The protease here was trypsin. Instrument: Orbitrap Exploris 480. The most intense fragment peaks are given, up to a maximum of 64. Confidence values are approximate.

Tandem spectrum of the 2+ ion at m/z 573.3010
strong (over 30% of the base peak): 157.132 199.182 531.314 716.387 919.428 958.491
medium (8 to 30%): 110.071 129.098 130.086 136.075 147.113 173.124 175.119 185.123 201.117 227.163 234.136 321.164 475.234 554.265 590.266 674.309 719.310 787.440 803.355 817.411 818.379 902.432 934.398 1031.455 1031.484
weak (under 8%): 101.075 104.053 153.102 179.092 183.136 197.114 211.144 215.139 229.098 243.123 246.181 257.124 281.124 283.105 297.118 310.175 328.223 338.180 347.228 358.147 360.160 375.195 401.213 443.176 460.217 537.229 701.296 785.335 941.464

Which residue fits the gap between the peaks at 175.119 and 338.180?
The interval measures 163.061 and matches tyrosine (Y), residue mass 163.063.

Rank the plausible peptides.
{"IITVEDHYR": "99%"}

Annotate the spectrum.
110.07 = imm(H), 136.08 = imm(Y), 175.12 = y1, 199.18 = a2, 328.22 = b3, 338.18 = y2, 360.16 = y5++, 460.22 = y7++, 590.27 = y4, 701.30 = y5-H2O, 719.31 = y5, 818.38 = y6, 919.43 = y7

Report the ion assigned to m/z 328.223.
Ion b3 is the peak at m/z 328.223: the first 3 residues (IIT), charge 1+.

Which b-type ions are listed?
b3.

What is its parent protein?
Transketolase (EOD39_15017, A0A444UE56, Acipenser ruthenus), residues 504 to 512; it is shared, with other genes numbering 1.

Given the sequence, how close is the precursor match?
-0.2 ppm, based on a calculated m/z of 573.3011.